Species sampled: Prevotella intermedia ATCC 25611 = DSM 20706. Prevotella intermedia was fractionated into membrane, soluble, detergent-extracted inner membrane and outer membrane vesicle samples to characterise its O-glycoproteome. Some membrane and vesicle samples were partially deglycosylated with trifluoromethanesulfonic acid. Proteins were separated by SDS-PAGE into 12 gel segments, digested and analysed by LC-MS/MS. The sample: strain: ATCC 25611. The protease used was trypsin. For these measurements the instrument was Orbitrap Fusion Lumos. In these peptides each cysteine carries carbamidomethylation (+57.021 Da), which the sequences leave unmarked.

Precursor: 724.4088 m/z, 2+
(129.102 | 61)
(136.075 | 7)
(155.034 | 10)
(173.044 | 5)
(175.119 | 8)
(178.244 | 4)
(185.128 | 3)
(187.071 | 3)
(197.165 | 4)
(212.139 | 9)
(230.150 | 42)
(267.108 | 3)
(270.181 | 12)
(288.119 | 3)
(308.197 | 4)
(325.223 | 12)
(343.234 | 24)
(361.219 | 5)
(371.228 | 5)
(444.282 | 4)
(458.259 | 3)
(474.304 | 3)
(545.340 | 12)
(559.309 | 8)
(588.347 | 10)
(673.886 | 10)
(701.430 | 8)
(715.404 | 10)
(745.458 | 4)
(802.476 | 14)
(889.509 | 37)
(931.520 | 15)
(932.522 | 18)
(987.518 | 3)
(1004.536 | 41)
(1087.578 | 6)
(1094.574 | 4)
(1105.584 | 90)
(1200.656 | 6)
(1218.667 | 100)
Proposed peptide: TKLTDSTLNLSVR
Conf.: confident
Formula: C61H110N18O22
Calculated mass: 1446.8042 Da
Explained intensity: 71%
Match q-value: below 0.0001
Organism: Prevotella intermedia
Stretches of unproven order: S11-V12
Peak labels:
175.119,y1+
212.139,b2-H2O+
230.150,b2+
325.223,b3-H2O+
343.234,b3+
361.219,y3+
444.282,b4+
458.259,KLTD internal
474.304,y4+
559.309,b5+
588.347,y5+
673.886,y12++
701.430,y6+
715.404,parent-H2O++
802.476,y7+
889.509,y8+
987.518,y9-NH3+
1004.536,y9+
1105.584,y10+
1200.656,y11-H2O+
1218.667,y11+